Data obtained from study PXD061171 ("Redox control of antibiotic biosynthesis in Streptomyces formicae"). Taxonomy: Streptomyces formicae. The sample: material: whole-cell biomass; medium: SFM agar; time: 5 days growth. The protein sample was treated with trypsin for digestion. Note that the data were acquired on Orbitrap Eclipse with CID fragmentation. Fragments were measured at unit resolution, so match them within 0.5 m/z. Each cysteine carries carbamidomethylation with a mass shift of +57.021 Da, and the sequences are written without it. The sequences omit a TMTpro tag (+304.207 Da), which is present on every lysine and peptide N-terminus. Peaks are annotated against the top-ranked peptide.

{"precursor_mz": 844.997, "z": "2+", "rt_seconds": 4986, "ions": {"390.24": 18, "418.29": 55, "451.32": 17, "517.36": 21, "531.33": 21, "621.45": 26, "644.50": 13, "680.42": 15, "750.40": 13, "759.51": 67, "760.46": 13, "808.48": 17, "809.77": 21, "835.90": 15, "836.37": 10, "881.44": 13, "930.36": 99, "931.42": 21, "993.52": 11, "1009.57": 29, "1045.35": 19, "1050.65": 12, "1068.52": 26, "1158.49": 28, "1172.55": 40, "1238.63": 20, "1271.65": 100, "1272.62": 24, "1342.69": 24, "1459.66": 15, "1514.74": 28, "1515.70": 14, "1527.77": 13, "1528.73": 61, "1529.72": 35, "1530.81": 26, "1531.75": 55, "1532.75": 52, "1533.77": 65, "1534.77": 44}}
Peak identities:
  451.32 y(1) +K
  621.45 y(3) +GL
  750.40 y(4) +E
  881.44 y(5) +M
  1009.57 y(7) +GA
  1172.55 y(8) +Y
  1271.65 y(9) +V
  418.29 b(1) +I
  517.36 b(2) +V
  680.42 b(3) +Y
  808.48 b(5) +GA
  1068.52 b(7) +ME
  1238.63 b(9) +GL
  390.24 a(1)
  835.90 p-H2O 2+
  1272.62 y(9) M+1
Peptide call: IVYGAMEGLK
Estimated probability: 99%
Modifications: only the fixed ones
Calculated monoisotopic mass: 1687.9828 Da
Bond coverage: 7 of 9
Protein's organism: Streptomyces formicae
Measured neutral mass: 1687.979 Da